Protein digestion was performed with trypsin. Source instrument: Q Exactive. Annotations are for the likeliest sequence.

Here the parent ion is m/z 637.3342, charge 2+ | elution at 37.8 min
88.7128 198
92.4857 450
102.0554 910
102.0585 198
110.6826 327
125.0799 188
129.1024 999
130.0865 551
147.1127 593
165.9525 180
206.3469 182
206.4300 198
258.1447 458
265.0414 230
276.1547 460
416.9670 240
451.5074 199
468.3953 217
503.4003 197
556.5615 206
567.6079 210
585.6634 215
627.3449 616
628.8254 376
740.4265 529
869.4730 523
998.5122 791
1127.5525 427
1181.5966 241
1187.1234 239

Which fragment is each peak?
y1 147.1127, y2 276.1547, b5 627.3449, b6 740.4265, b7 869.4730, b8 998.5122, b9 1127.5525, y1-H2O 129.1024, y1-NH3 130.0865, y2-H2O 258.1447, prec-NH3++ 628.8254, imm E 102.0554

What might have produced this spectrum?
RVELELEEEK (prob. 0.99)

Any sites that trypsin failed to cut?
The peptide has 1, after R1.

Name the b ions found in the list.
b5, b6, b7, b8 and b9.